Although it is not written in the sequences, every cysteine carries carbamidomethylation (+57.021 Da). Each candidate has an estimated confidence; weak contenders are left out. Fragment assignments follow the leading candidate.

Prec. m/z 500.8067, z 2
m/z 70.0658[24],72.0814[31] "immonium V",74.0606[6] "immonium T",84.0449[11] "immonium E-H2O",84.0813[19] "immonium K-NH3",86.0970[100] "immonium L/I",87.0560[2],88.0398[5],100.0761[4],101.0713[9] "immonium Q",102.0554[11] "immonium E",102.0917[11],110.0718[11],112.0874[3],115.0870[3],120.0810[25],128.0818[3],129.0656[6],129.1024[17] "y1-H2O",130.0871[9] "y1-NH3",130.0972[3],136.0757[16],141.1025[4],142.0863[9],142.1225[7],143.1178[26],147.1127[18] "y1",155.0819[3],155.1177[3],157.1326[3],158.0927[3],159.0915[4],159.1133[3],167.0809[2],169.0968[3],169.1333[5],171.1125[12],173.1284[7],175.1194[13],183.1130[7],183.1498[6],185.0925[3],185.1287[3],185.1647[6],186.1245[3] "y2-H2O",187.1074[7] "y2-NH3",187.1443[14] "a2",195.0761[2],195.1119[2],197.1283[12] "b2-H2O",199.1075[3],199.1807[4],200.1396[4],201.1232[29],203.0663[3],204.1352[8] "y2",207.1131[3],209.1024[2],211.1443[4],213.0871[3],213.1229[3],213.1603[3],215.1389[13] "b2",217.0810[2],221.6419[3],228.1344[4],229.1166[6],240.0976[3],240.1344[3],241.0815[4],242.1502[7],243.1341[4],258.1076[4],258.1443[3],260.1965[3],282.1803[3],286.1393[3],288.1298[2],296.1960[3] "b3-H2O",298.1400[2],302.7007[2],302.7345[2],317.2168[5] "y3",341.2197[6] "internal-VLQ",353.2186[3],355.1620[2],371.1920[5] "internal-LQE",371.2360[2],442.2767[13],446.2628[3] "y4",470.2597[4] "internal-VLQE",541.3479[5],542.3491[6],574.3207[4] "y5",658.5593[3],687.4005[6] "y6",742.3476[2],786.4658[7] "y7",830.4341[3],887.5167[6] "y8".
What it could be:
- ITVLQEIGK (0.99)
Chemical formula: C45H81N11O14 | Monoisotopic mass: 999.5964 Da | Precursor error: +2.4 ppm | Intensity explained: 45% | Protein match: Germline survival defective-1 (gls-1, Q8I4M5) | Taxon: Caenorhabditis elegans | Order taken from the database: none

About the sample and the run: Organisms in this study: Caenorhabditis elegans and Homo sapiens. The enzyme used for digestion was trypsin. Instrument: Q Exactive HF; fragmentation: HCD.